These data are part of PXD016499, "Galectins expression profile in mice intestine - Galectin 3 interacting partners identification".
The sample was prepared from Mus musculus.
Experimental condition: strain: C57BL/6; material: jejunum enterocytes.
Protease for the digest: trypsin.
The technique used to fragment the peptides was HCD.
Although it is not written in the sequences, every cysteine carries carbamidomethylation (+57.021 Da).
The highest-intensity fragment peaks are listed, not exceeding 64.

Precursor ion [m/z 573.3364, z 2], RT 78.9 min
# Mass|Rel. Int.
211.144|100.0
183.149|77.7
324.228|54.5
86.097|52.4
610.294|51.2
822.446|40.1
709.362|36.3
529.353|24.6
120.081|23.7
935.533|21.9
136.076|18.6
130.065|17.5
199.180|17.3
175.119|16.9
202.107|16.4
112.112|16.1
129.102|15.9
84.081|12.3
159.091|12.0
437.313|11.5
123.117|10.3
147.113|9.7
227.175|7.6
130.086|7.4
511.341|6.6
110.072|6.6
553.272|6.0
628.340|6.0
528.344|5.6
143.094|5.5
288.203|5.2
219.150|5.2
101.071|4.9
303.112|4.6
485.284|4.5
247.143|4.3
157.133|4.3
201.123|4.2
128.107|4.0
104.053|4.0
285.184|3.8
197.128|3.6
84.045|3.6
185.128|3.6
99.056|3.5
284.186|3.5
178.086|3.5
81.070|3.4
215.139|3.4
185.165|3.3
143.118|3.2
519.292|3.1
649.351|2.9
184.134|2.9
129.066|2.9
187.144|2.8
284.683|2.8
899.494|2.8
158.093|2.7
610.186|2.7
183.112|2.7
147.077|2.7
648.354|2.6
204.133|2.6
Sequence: (+26)-ALILVGGYGTR (confidence 0.85)
Modified residues: an acetaldehyde adduct on the N-terminus; Monoisotopic mass: 1144.6604 Da; Precursor mass error: -1.9 ppm; Share of listed intensity explained: 62%; Bond coverage: 6 of 10; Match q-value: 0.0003; Species: Mus musculus; Neutral mass: 1144.658 Da
Matched peaks: {"y1": 175.12, "y5": 553.27, "y6": 610.29, "y7": 709.36, "y8": 822.45, "y9": 935.53, "b2": 211.14, "b3": 324.23, "b4": 437.31, "y1-17": 158.09, "a2": 183.15, "int. LI-28": 199.18, "int. LI": 227.18, "Imm-L/I": 86.10, "Imm-Y": 136.08}